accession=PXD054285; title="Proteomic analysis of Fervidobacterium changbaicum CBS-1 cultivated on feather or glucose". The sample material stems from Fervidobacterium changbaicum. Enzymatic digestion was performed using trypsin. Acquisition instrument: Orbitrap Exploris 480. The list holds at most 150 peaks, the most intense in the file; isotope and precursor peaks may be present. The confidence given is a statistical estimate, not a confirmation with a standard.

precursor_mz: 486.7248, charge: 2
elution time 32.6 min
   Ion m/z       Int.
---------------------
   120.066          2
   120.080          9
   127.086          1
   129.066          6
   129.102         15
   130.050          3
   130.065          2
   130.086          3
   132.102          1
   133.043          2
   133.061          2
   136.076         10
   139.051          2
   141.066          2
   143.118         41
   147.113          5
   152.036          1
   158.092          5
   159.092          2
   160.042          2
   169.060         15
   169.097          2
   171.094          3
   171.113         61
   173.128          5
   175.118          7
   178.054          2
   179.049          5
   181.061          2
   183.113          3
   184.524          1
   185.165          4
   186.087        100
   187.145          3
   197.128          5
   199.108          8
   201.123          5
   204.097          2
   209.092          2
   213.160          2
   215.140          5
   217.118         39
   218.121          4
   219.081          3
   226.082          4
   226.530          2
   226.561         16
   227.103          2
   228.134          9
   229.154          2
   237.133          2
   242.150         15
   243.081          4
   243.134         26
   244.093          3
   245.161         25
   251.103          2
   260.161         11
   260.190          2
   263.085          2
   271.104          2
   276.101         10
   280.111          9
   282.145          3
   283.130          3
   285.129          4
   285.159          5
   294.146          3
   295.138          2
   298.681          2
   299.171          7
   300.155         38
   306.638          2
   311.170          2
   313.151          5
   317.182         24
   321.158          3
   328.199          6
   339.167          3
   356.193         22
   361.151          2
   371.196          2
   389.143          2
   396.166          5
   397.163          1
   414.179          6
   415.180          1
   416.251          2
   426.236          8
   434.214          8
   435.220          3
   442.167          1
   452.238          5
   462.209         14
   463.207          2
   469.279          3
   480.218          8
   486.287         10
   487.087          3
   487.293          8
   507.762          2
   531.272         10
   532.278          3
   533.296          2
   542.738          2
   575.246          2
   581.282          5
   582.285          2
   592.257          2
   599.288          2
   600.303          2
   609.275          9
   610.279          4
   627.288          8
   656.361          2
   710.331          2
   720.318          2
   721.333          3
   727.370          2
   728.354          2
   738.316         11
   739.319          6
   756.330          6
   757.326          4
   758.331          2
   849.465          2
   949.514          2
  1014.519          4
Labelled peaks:
  120.066 y1 +T
  217.118 y2 +P
  244.093 b2 +EN
  480.218 b4 +VH
  627.288 b5 +F
  756.330 b6 +E
  199.108 y2-H2O
  226.082 b2-H2O
  462.209 b4-H2O
  609.275 b5-H2O
  738.316 b6-H2O
  120.080 immonium F
  218.121 y2 isotope
  610.279 b5-H2O isotope
  739.319 b6-H2O isotope
Peptide candidates:
  ENVHFEPT - fair, 70%